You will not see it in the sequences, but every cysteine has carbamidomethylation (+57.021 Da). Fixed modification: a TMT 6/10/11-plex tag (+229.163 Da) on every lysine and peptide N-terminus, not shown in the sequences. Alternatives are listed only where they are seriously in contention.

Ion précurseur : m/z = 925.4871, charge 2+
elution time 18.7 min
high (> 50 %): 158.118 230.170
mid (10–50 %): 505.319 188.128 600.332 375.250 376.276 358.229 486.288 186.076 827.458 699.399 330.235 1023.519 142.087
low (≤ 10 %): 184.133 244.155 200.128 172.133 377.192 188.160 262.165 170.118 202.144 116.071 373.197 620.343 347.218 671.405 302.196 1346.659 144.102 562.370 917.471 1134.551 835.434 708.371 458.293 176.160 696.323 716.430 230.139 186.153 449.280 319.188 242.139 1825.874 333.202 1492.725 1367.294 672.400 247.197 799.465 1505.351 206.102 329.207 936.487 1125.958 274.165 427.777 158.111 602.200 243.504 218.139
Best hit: QQNVQSTSQDEK, 0.99
Formula: C70[13C]8H130N20[15N]2O29
Theoretical neutral mass: 1848.9583 Da
Precursor error: +0.7 ppm
Backbone bonds with an ion: 10 of 11
Protein: WASH complex subunit 4 (Washc4, Q3UMB9)
Residues: 1090-1101
Organism: Mus musculus
Neutral mass: 1848.960 Da
Order taken from the database: S8-Q9
Matched peaks:
  376.276 y1 +K
  505.319 y2 +E
  620.343 y3 +D
  835.434 y5 +SQ
  936.487 y6 +T
  1023.519 y7 +S
  358.229 b1 +Q
  486.288 b2 +Q
  600.332 b3 +N
  699.399 b4 +V
  827.458 b5 +Q
  1134.551 y8-NH3
  330.235 a1
  458.293 a2
  671.405 a4
  799.465 a5
  230.170 intact tag

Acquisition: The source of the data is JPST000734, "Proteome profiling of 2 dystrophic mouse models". The sample was obtained from Mus musculus. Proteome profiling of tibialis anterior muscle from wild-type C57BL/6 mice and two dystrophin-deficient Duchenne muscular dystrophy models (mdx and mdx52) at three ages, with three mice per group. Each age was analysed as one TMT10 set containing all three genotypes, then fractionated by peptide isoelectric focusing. Sample conditions: strain: C57BL/6 background; material: tibialis anterior muscle; health: mixed: healthy and Duchenne muscular dystrophy models; time: 16 weeks of age; multiplexed genotypes: wild type, mdx, mdx52 (3 mice each); fraction: IEF fraction 48. Digestion enzyme: trypsin. Precursors were fragmented using HCD; instrument: Q Exactive.